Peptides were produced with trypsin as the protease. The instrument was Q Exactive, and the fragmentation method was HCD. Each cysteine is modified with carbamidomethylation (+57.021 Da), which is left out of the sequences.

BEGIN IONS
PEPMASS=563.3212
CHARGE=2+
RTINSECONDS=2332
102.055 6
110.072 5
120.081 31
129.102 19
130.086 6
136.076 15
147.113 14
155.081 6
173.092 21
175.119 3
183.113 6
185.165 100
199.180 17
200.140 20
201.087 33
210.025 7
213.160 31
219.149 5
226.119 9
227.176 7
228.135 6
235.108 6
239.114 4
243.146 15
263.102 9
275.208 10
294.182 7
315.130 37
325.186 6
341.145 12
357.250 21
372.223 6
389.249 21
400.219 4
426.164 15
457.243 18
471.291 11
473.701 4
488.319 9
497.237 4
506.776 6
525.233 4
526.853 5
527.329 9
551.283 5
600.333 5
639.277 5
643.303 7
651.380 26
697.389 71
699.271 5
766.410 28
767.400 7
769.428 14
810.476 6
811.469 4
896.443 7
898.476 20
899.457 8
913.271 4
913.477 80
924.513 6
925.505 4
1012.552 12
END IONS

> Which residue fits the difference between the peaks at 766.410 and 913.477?
Measured gap 147.067 versus residue mass 147.068: a match to phenylalanine (F).

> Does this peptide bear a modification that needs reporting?
No modifications to list.

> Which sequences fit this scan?
LVFDYVNKK - confident, 99%

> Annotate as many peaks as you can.
120.081	imm F
129.102	y1-H2O
130.086	y1-NH3
136.076	imm Y
147.113	y1
185.165	a2
213.160	b2
235.108	int(FD-CO)
243.146	int(NK)
263.102	int(FD)
275.208	y2
372.223	y3-NH3
389.249	y3
426.164	int(FDY)
457.243	y7²⁺
471.291	y4-NH3
488.319	y4
506.776	y8²⁺
525.233	int(VFDY)
651.380	y5
766.410	y6
896.443	y7-NH3
913.477	y7
1012.552	y8

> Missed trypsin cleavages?
Cleavage was missed after K8, for a total of 1.